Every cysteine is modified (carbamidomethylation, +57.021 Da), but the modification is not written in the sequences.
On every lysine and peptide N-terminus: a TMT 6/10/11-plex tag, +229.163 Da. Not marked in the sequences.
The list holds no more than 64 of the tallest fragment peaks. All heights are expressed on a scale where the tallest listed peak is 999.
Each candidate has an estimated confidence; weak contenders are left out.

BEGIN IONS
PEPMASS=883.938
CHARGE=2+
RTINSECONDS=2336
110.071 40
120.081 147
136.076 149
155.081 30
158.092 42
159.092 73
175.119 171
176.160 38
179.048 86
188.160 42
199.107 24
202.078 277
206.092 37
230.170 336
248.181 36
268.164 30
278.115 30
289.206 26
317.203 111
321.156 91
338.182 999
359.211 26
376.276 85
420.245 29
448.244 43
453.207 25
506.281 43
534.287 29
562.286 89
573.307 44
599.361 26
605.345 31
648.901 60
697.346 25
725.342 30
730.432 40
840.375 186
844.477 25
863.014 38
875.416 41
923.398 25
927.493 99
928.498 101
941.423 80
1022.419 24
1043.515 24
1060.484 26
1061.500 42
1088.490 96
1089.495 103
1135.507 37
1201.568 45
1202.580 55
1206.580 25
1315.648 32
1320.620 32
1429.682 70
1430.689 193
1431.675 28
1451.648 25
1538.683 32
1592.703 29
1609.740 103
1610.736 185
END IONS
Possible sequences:
1. SMNYDTFILDYR	confident, 99%
Calculated monoisotopic mass: 1765.8548 Da | Share of listed intensity explained: 62% | Bonds covered: 11 of 11 | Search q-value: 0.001 | From protein: Alpha/beta fold hydrolase (EU348_20040, A0A411DSI9) | Residues: 98-109
Annotation: {"120.081": "F immonium", "136.076": "Y immonium", "158.092": "y1-NH3+", "175.119": "y1+", "230.170": "intact tag", "278.115": "int(NY)", "289.206": "a1+", "317.203": "b1+", "321.156": "y2-NH3+", "338.182": "y2+", "420.245": "a2+", "448.244": "b2+", "453.207": "y3+", "534.287": "a3+", "562.286": "b3+", "725.342": "b4+", "840.375": "b5+", "875.416": "precursor-NH3++", "927.493": "y7+", "928.498": "y7+ isotope", "941.423": "b6+", "1088.490": "b7+", "1089.495": "b7+ isotope", "1201.568": "b8+", "1202.580": "b8+ isotope", "1429.682": "b10+"}

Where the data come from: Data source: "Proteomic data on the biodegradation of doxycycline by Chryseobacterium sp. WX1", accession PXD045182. Derived from Chryseobacterium sp. P567. Sample details: strain: WX1; material: cells; time: 24 h; medium: doxycycline degradation medium. enzyme=trypsin. For these measurements the instrument was Orbitrap Exploris 480 and fragmentation was done by HCD.